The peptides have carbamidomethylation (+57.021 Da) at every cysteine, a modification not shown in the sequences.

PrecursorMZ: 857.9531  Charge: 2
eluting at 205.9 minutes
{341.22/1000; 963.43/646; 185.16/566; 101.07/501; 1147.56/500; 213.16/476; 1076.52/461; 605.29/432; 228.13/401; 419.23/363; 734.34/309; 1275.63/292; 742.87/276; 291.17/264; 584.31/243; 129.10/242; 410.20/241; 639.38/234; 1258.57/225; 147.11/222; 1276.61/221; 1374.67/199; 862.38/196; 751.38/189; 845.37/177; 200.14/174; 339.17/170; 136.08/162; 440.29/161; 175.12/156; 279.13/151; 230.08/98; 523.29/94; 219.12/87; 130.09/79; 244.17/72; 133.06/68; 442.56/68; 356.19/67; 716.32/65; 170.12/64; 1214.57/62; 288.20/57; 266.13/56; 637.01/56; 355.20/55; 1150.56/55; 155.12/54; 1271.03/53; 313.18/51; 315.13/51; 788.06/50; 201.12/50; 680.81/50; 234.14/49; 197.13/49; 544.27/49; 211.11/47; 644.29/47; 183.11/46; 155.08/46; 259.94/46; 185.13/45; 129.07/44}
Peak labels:
ion	m/z
b3	341.22
y10	963.43
a2	185.16
Imm-Q	101.07
y12	1147.56
b2	213.16
y11	1076.52
y7	605.29
int(VQ)	228.13
y5	419.23
y8	734.34
y13	1275.63
y15-H2O++	742.87
y3	291.17
y1-H2O	129.10
b6	639.38
y13-NH3	1258.57
y1	147.11
y14	1374.67
y9	862.38
y9-NH3	845.37
int(VQ-CO)	200.14
b4	440.29
y1-NH3	130.09
int(QVQ)	356.19
y8-H2O	716.32
int(QAL)	313.18
int(QEG)	315.13
y2	234.14
int(AL)	185.13
int(GA)	129.07
Potential peptides:
- LVQVQALTQEGQ[+0.9840]GAGSK [near certain]
PTMs: deamidation on Q12 | Monoisotopic mass: 1713.8897 Da | Intensity explained: 74% | Bond coverage: 13 of 16 | Source protein: Ephrin type-A receptor 2 (EPHA2, P29317) | Organism: Homo sapiens | Order not shown by the fragments: L1-V2, G11-Q12, G13-A14

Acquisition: The material is from Homo sapiens. The sample: extract: multidrug inhibitor bead kinase enrichment; method: 2 m monolithic silica-C18 column, Q Exactive. MS/MS fragmentation: HCD.